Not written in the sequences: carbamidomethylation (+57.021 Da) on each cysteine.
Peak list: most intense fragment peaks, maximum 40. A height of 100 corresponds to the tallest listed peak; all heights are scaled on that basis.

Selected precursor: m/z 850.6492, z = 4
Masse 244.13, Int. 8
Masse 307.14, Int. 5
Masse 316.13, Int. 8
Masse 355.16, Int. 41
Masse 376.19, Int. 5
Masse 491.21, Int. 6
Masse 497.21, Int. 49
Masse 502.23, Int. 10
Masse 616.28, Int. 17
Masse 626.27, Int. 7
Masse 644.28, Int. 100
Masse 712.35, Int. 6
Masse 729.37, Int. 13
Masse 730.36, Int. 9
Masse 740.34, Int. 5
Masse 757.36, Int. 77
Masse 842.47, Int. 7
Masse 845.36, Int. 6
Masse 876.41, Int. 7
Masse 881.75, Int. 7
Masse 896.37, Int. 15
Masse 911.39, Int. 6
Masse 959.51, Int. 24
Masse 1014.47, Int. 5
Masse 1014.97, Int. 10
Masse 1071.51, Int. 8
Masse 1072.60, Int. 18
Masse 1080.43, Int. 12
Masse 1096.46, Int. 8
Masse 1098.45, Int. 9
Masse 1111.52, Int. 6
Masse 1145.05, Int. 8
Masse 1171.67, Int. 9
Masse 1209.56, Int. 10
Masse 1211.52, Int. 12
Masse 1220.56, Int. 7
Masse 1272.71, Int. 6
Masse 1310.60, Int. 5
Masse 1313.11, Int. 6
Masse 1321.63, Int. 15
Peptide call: HGSTNFIPEQFLDDFIDLVIW[+15.9949]GHEHECK (confidence 40%)
Neutral mass: 3398.568 Da
Assigned peaks: y2 = 307.14, int. PEQ = 355.16, int. FLD = 376.19, int. FLDD = 491.21, b5 = 497.21, int. PEQF = 502.23, b6-H2O = 626.27, b6 = 644.28, y11^2 = 712.35, a7 = 729.37, b7-NH3 = 740.34, b7 = 757.36, y21^3 = 881.75, y7 = 896.37, y16^2 = 1014.97, y17^2 = 1071.51, y8-H2O = 1080.43, y8 = 1098.45, b10 = 1111.52, y18^2 = 1145.05, y9 = 1211.52, y10 = 1310.60, y21-H2O^2 = 1313.11

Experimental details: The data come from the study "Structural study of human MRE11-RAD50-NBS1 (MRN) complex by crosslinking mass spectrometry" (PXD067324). This one is from Homo sapiens. Crosslinking mass spectrometry of purified recombinant human MRE11-RAD50-NBS1 (MRN) complex bound to DNA in the presence of ATM, to support cryo-EM structural models of DNA end sensing. One crosslinked gel sample was injected twice with two stepped collision energy settings. Sample conditions: material: purified recombinant MRN complex with ATM and DNA; strain: Expi293F (expression host); treatment: BS3 crosslinking with 80 bp dsDNA, ATP and ATM; extract: in-gel trypsin digest. For digestion, trypsin was used. Data were collected on Orbitrap Exploris 480. Multiply charged fragments may be listed at their singly charged m/z, since the data were charge-deconvoluted.